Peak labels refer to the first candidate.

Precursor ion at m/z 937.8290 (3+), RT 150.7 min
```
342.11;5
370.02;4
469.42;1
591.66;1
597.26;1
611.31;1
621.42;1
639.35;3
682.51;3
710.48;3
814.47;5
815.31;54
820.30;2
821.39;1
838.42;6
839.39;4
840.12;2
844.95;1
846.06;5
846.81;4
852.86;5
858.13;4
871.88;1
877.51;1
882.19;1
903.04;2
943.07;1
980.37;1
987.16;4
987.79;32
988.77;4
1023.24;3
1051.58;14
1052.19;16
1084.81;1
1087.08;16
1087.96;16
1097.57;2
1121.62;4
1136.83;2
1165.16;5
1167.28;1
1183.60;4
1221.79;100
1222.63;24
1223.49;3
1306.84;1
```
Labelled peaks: b8 at 639.35, b9 at 710.48, b11 at 838.42, y19(2+) at 846.06, b20(2+) at 858.13, y22(2+) at 987.79, y23(2+) at 1023.24, y24(2+) at 1051.58, y25(2+) at 1087.08, y13 at 1097.57, b14 at 1121.62, y27(2+) at 1165.16, y28(2+) at 1221.79
ID: GAAGLP(ox)GVAGAP(ox)GLP(ox)GPRGIP(ox)GPVGAAGATGAR (very low)
Measured neutral mass: 2810.465 Da

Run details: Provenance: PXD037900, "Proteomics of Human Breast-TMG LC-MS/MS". Sample conditions: organism: Homo sapiens; material: decellularized breast tissue extracellular matrix; method: nanoLC-MS/MS, LTQ-Orbitrap Elite. Cleaved with trypsin. The fragments were produced by CID. The fragment scans are low resolution (about ±0.5 m/z).